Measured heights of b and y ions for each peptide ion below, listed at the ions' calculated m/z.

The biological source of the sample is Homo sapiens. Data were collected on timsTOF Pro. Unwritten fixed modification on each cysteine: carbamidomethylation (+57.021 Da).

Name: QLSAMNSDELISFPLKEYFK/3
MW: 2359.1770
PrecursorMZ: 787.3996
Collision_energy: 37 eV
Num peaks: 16
329.1819 42 b3
400.2191 56 b4
531.2595 35 b5
536.2973 100 y8++
579.8134 67 y9++
645.3025 56 b6
714.3821 36 y5
814.9321 92 y13++
827.4662 27 y6
858.4482 97 y14++
924.5189 35 y7
976.4041 31 b9
980.9899 65 y16++
1060.0244 14 y18++
1158.6194 35 y9
1271.7035 34 y10

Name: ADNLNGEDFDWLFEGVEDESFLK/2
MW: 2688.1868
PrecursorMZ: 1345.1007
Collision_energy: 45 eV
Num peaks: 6
585.2627 98 b6
623.3399 100 y5
738.3668 89 y6
976.4007 89 b9
1299.6104 67 y11
1390.5909 24 b12

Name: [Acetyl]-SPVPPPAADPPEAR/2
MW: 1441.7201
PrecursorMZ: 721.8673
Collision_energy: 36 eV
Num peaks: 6
326.1711 67 b3
423.2238 76 b4
569.3042 71 y5
1020.5109 78 y10
1117.5636 100 y11
1216.6321 43 y12

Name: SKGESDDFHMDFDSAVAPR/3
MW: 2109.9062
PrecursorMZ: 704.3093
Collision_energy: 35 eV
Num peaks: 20
343.2088 99 y3
402.1983 51 b4
489.2303 100 b5
502.2094 50 b9++
513.3143 59 y5
600.3464 20 y6
623.2877 63 y11++
625.2432 53 b11++
715.3734 43 y7
719.2842 17 b7
835.3254 79 b15++
855.3649 28 y15++
862.4418 43 y8
866.3527 18 b8
884.8596 16 b16++
919.8862 56 y16++
948.3969 90 y17++
977.4687 8 y9
1003.4116 9 b9
1108.5092 44 y10

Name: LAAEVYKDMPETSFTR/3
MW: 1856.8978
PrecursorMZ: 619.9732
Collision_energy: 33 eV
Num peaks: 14
256.1656 75 b3
423.2350 71 y3
484.2766 79 b5
510.2671 61 y4
559.7812 76 b10++
611.3148 30 y5
687.8215 18 y11++
737.3558 55 y12++
740.3574 32 y6
801.8771 60 y13++
837.3956 66 y14++
837.4101 100 y7
968.4506 70 y8
1083.4775 92 y9

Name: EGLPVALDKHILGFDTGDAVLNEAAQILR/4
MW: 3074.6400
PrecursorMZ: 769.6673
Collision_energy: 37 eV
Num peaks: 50
265.1765 4 y4++
288.2030 8 y2
300.1554 10 b3
397.2082 8 b4
401.2871 14 y3
457.7563 9 y8++
496.2766 10 b5
514.2984 14 y9++
529.3456 38 y4
530.7929 8 b10++
563.8326 10 y10++
567.3137 6 b6
587.3350 17 b11++
599.3511 6 y11++
600.3828 58 y5
643.8770 4 b12++
671.4199 100 y6
672.3877 9 b13++
680.3978 13 b7
745.9219 11 b14++
793.4127 3 y15++
795.4247 12 b8
800.4625 55 y7
803.4354 13 b15++
853.9592 15 b16++
866.9468 6 y16++
882.4700 23 b17++
895.4576 11 y17++
914.5054 80 y8
923.5197 3 b9
939.9835 51 b18++
951.9996 5 y18++
975.5020 45 b19++
1025.0363 38 b20++
1027.5895 33 y9
1060.5786 5 b10
1081.5782 7 b21++
1126.6578 6 y10
1138.5997 7 b22++
1173.6626 4 b11
1197.6949 2 y11
1203.1210 4 b23++
1238.6395 5 b24++
1274.1581 5 b25++
1286.7467 2 b12
1290.6926 3 y24++
1312.7219 3 y12
1343.7682 5 b13
1369.7434 1 y13
1490.8365 3 b14

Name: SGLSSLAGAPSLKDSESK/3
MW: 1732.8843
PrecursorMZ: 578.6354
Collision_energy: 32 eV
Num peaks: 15
403.7163 47 y7++
450.2195 53 y4
495.7588 75 y9++
531.2773 51 y10++
559.7880 60 y11++
565.2464 42 y5
595.3066 63 y12++
651.8486 71 y13++
693.3414 32 y6
695.3646 100 y14++
738.8807 57 y15++
795.4227 52 y16++
990.5102 34 y9
1118.5688 41 y11
1189.6060 38 y12

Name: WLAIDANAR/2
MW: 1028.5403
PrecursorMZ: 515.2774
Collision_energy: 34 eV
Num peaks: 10
300.1707 12 b2
371.2078 15 b3
431.2361 39 y4
546.2631 35 y5
599.3188 13 b5
659.3471 48 y6
670.3559 26 b6
730.3842 100 y7
784.3988 10 b7
843.4683 29 y8

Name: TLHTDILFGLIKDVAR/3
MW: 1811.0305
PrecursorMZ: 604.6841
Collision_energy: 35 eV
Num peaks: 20
345.2245 48 y3
352.1979 43 b3
407.7609 67 y7++
460.2514 65 y4
509.8058 100 y9++
566.3478 58 y10++
568.2726 57 b5
588.3464 58 y5
612.8530 6 b11++
680.4034 94 y12++
681.3566 62 b6
701.4304 93 y6
730.9272 60 y13++
794.4407 36 b7
799.4567 75 y14++
814.5145 58 y7
871.5359 78 y8
998.5306 46 b9
1018.6044 75 y9
1131.6885 27 y10

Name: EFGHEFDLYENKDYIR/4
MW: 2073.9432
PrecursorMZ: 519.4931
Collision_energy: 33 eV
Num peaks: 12
451.2664 100 y3
469.2405 19 y7++
471.1987 73 b4
550.7722 30 y8++
566.2933 65 y4
600.2413 48 b5
694.3882 77 y5
747.3097 48 b6
808.4312 35 y6
937.4738 55 y7
1100.5371 50 y8
1213.6212 45 y9

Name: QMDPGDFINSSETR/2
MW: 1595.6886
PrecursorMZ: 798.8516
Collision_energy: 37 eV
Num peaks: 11
375.1333 61 b3
405.2092 32 y3
529.2075 100 b5
579.2733 31 y5
693.3162 78 y6
791.3029 60 b7
806.4003 52 y7
904.3869 61 b8
953.4687 41 y8
1018.4299 7 b9
1222.5698 50 y11

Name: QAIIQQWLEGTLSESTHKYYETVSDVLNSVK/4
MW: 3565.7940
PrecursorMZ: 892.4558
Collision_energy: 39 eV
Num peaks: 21
313.1870 39 b3
333.2133 92 y3
387.7214 69 y7++
426.2711 17 b4
447.2562 40 y4
560.3402 100 y5
659.4086 9 y6
682.3882 65 b6
774.4356 40 y7
861.4677 68 y8
868.4676 47 b7
981.5516 47 b8
1061.5837 45 y10
1093.5342 67 y19++
1110.5942 30 b9
1190.6263 76 y11
1200.6001 23 y21++
1293.6321 38 y23++
1350.1742 46 y24++
1443.2139 36 y25++
1507.2430 45 y26++